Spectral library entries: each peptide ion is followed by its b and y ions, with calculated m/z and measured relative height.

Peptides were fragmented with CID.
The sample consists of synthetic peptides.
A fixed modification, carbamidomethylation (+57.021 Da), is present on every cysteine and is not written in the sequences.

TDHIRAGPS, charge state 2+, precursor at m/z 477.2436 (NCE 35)
- 203.103  13 (y2)
- 331.161  3 (y4)
- 354.141  16 (b3)
- 369.206  100 (y7^2)
- 376.196  3 (b7^2)
- 424.722  26 (b8^2)
- 426.720  8 (y8^2)
- 467.225  37 (b4)
- 487.262  18 (y5)
- 600.346  21 (y6)
- 623.326  5 (b5)
- 737.405  5 (y7)
- 751.385  8 (b7)

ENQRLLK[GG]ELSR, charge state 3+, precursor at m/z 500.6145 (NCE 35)
- 175.119  16 (y1)
- 244.093  10 (b2)
- 262.151  67 (y2)
- 321.172  3 (b5^2)
- 372.151  43 (b3)
- 373.711  100 (y5^2)
- 375.235  94 (y3)
- 377.714  11 (b6^2)
- 430.253  33 (y6^2)
- 486.795  19 (y7^2)
- 504.278  82 (y4)
- 528.253  5 (b4)
- 563.304  16 (b8^2)
- 564.846  41 (y8^2)
- 619.846  20 (b9^2)
- 628.875  54 (y9^2)
- 641.337  11 (b5)
- 663.362  7 (b10^2)
- 685.897  15 (y10^2)
- 746.416  88 (y5)
- 754.421  30 (b6)
- 859.500  11 (y6)

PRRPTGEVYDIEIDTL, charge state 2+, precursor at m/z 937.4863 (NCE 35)
- 410.262  1 (b3)
- 528.783  2 (b9^2)
- 586.296  51 (b10^2)
- 642.838  2 (b11^2)
- 703.387  2 (y6)
- 707.360  18 (b12^2)
- 763.902  3 (b13^2)
- 794.427  1 (b7)
- 821.415  100 (b14^2)
- 871.939  3 (b15^2)
- 893.495  2 (b8)
- 1171.585  11 (b10)

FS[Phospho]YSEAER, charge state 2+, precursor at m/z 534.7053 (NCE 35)
- 175.119  25 (y1)
- 296.140  1 (y5^2)
- 304.162  16 (y2)
- 315.074  44 (b2)
- 375.199  59 (y3)
- 377.672  12 (y6^2)
- 461.171  6 (y7^2)
- 504.241  60 (y4)
- 565.169  6 (b4)
- 591.273  96 (y5)
- 694.212  10 (b5)
- 754.337  100 (y6)
- 894.292  7 (b7)
- 921.335  16 (y7)

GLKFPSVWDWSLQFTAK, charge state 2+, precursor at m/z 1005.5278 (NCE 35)
- 299.208  2 (b3)
- 446.276  31 (b4)
- 466.266  4 (y4)
- 543.329  1 (b5)
- 594.325  3 (y5)
- 630.361  2 (b6)
- 707.409  3 (y6)
- 729.429  9 (b7)
- 782.893  5 (y13^2)
- 794.441  9 (y7)
- 856.428  27 (y14^2)
- 915.509  6 (b8)
- 920.475  25 (y15^2)
- 932.475  2 (b16^2)
- 977.017  3 (y16^2)
- 980.520  27 (y8)
- 1030.536  15 (b9)
- 1095.547  13 (y9)
- 1216.615  4 (b10)
- 1281.626  38 (y10)
- 1303.647  2 (b11)
- 1380.695  5 (y11)
- 1416.731  3 (b12)
- 1467.727  6 (y12)
- 1544.790  5 (b13)
- 1564.779  100 (y13)
- 1691.858  3 (b14)
- 1711.848  15 (y14)
- 1792.906  1 (b15)

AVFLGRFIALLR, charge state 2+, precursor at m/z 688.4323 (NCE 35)
- 288.203  11 (y2)
- 318.181  21 (b3)
- 401.287  10 (y3)
- 431.265  2 (b4)
- 444.793  6 (y7^2)
- 452.774  4 (b8^2)
- 472.324  25 (y4)
- 473.303  11 (y8^2)
- 488.287  7 (b5)
- 529.845  14 (y9^2)
- 544.834  17 (b10^2)
- 585.408  23 (y5)
- 601.376  2 (b11^2)
- 603.380  26 (y10^2)
- 644.388  37 (b6)
- 652.914  7 (y11^2)
- 732.477  57 (y6)
- 791.456  7 (b7)
- 888.578  2 (y7)
- 904.540  29 (b8)
- 945.599  6 (y8)
- 975.577  46 (b9)
- 1058.683  2 (y9)
- 1088.661  62 (b10)
- 1201.746  100 (b11)
- 1205.752  4 (y10)

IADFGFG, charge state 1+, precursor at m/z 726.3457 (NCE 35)
- 223.108  1 (y2)
- 300.155  7 (b3)
- 427.198  9 (y4)
- 447.224  11 (b4)
- 504.245  27 (b5)
- 542.225  7 (y5)
- 613.262  1 (y6)
- 651.314  100 (b6)

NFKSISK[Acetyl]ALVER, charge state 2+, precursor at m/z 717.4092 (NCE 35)
- 262.119  4 (b2)
- 304.162  7 (y2)
- 390.214  4 (b3)
- 403.230  12 (y3)
- 424.237  1 (b7^2)
- 459.756  3 (b8^2)
- 477.246  9 (b4)
- 516.314  10 (y4)
- 522.806  1 (y9^2)
- 565.832  1 (b10^2)
- 587.351  66 (y5)
- 590.330  6 (b5)
- 660.388  12 (y11^2)
- 677.362  4 (b6)
- 757.457  10 (y6)
- 844.489  56 (y7)
- 847.467  7 (b7)
- 918.504  4 (b8)
- 957.573  33 (y8)
- 1031.588  7 (b9)
- 1044.605  100 (y9)
- 1130.657  6 (b10)
- 1172.700  9 (y10)
- 1259.699  5 (b11)

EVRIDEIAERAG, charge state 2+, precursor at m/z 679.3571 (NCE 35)
- 303.178  5 (y3)
- 385.219  3 (b3)
- 432.220  1 (y4)
- 498.303  1 (b4)
- 503.257  4 (y5)
- 565.302  3 (y10^2)
- 606.323  14 (b10^2)
- 613.330  25 (b5)
- 614.836  100 (y11^2)
- 616.341  12 (y6)
- 641.841  4 (b11^2)
- 742.373  6 (b6)
- 745.384  25 (y7)
- 855.457  4 (b7)
- 860.411  7 (y8)
- 926.494  5 (b8)
- 973.495  7 (y9)
- 1055.537  6 (b9)

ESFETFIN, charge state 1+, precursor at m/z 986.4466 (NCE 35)
- 364.150  2 (b3)
- 393.213  2 (y3)
- 493.193  5 (b4)
- 494.261  6 (y4)
- 594.241  21 (b5)
- 623.304  2 (y5)
- 741.309  49 (b6)
- 770.372  5 (y6)
- 854.393  100 (b7)

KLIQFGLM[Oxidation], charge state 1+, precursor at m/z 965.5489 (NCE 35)
- 336.159  1 (y3)
- 355.270  3 (b3)
- 483.227  15 (y4)
- 611.286  10 (y5)
- 630.397  17 (b5)
- 687.419  12 (b6)
- 724.370  8 (y6)
- 800.503  100 (b7)
- 837.454  5 (y7)